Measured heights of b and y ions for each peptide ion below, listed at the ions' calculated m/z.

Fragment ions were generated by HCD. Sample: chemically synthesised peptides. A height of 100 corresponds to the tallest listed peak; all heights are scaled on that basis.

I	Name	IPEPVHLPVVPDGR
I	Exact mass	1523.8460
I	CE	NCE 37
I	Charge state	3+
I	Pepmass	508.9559
          ProductMz  Relative intensity               label
-----------------------------------------------------------
           175.1190                   3                  y1
           211.1441                   4                  b2
           222.6137                   5              y4(2+)
           232.1404                  60                  y2
           272.1479                   1              y5(2+)
           337.1870                  10              b6(2+)
           340.1867                   3                  b3
           347.1674                   4                  y3
           370.2085                  11              y7(2+)
           393.7291                   2              b7(2+)
           426.7505                   1              y8(2+)
           437.2395                   1                  b4
           442.2554                   1              b8(2+)
           444.2201                  48                  y4
           491.7896                   1              b9(2+)
           495.2800                   3              y9(2+)
           536.3079                   6                  b5
           543.2885                  26                  y5
           544.8142                   1             y10(2+)
           593.3406                   4             y11(2+)
           642.3569                  12                  y6
           657.8619                   1             y12(2+)
           673.3668                  23                  b6
           706.3882                   2             y13(2+)
           739.4097                 100                  y7
           786.4509                   3                  b7
           852.4938                  12                  y8
           982.5720                   1                  b9
           989.5527                   6                  y9
          1088.6211                   1                 y10
          1185.6738                   2                 y11
END

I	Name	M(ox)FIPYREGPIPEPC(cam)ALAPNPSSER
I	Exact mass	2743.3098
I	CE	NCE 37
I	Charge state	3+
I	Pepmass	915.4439
          ProductMz  Relative intensity               label
-----------------------------------------------------------
           175.1190                  30                  y1
           295.1111                  31                  b2
           408.1952                  31                  b3
           575.2784                  19                  y5
           786.3741                 100                  y7
           857.4112                  36                  y8
           970.4952                  26                  y9
          1010.4764                  11                  b8
          1041.5323                  26                 y10
          1169.0682                  12             y21(2+)
          1220.6133                  20                 b10
          1298.6157                  38                 y12
          1524.7111                  12                 y14
END

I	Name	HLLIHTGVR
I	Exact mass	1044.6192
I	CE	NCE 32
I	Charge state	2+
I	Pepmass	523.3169
          ProductMz  Relative intensity               label
-----------------------------------------------------------
           175.1190                   9                  y1
           251.1503                  61                  b2
           285.1613                   3              y5(2+)
           331.2088                   2                  y3
           341.7034                   3              y6(2+)
           364.2343                  13                  b3
           386.7269                   1              b7(2+)
           398.2454                   2              y7(2+)
           432.2565                   8                  y4
           454.7874                   9              y8(2+)
           477.3184                   6                  b4
           569.3154                  24                  y5
           614.3773                   1                  b5
           682.3995                  32                  y6
           795.4835                 100                  y7
           871.5148                   1                  b8
           908.5676                  28                  y8
END

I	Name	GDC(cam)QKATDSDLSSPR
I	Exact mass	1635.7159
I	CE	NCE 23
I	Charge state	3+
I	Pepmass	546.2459
          ProductMz  Relative intensity               label
-----------------------------------------------------------
           173.0557                   7                  b2
           223.6215                   1              y4(2+)
           272.1717                   6                  y2
           280.1635                   9              y5(2+)
           330.6421                   1              b6(2+)
           333.0863                   5                  b3
           337.6770                   2              y6(2+)
           359.2037                  24                  y3
           381.1660                   2              b7(2+)
           381.1931                   2              y7(2+)
           438.6794                  10              b8(2+)
           446.2358                 100                  y4
           461.1449                   3                  b4
           482.1955                   7              b9(2+)
           489.2303                   7              y9(2+)
           539.7089                  38             b10(2+)
           559.3198                  33                  y5
           588.7964                   5             y11(2+)
           589.2399                   2                  b5
           596.2510                  15             b11(2+)
           639.7670                   7             b12(2+)
           652.8257                   8             y12(2+)
           660.2770                   6                  b6
           674.3468                  16                  y6
           732.8410                  18             y13(2+)
           761.3788                  10                  y7
           963.3836                   3                  b9
           977.4534                   1                  y9
          1078.4105                  28                 b10
          1191.4946                   1                 b11
END

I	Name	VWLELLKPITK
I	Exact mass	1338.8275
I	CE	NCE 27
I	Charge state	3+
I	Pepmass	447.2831
          ProductMz  Relative intensity               label
-----------------------------------------------------------
           147.1128                  20                  y1
           248.1605                   7                  y2
           286.1550                  18                  b2
           406.7838                  14              y7(2+)
           458.2973                  17                  y4
           471.3051                  15              y8(2+)
           527.8472                 100              y9(2+)
           586.3923                  13                  y5
           620.8868                  80             y10(2+)
           699.4763                   9                  y6
           812.5604                  13                  y7
           941.6030                  15                  y8
END

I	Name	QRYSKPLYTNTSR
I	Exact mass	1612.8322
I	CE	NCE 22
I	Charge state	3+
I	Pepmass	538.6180
          ProductMz  Relative intensity               label
-----------------------------------------------------------
           175.1190                   8                  y1
           285.1670                   5                  b2
           332.1823                   9              b5(2+)
           380.7086                  12              b6(2+)
           437.2507                  44              b7(2+)
           476.2484                 100              y8(2+)
           477.2416                  17                  y4
           518.7823                  39              b8(2+)
           569.3062                  12              b9(2+)
           578.2892                  51                  y5
           626.3276                   4             b10(2+)
           663.3573                  58                  b5
           665.3435                   8             y11(2+)
           676.8515                   6             b11(2+)
           720.3675                   8             b12(2+)
           741.3526                  52                  y6
           854.4366                  11                  y7
           951.4894                  10                  y8
END